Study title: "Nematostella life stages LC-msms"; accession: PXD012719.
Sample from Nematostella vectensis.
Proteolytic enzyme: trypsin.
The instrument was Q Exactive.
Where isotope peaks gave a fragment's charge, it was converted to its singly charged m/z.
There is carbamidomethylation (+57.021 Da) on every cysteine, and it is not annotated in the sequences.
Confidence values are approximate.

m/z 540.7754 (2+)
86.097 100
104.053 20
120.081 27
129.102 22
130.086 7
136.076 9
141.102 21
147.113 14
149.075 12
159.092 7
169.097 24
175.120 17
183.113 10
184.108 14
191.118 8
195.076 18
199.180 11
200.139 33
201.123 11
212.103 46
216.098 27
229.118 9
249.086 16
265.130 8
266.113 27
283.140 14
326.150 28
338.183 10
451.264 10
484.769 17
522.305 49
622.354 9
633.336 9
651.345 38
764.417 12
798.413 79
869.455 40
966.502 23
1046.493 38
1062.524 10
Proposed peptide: NPAFEALYR
Assignment confidence: 99%
Other candidates: n/a
PTMs: none
Molecular formula: C50H73N13O14
Calculated mass: 1079.5400 Da
Matched intensity: 64%
Bond coverage: 8 of 8
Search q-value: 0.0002
Order taken from the database: none
Identified fragments: 86.097: imm. L/I, 120.081: imm. F, 136.076: imm. Y, 141.102: internal-PA-CO, 169.097: internal-PA, 175.120: y(1), 184.108: a(2), 195.076: b(2)-NH3, 212.103: b(2), 265.130: b(3)-H2O, 266.113: b(3)-NH3, 283.140: b(3), 338.183: y(2), 451.264: y(3), 522.305: y(4), 633.336: y(5)-H2O, 651.345: y(5), 798.413: y(6), 869.455: y(7), 966.502: y(8)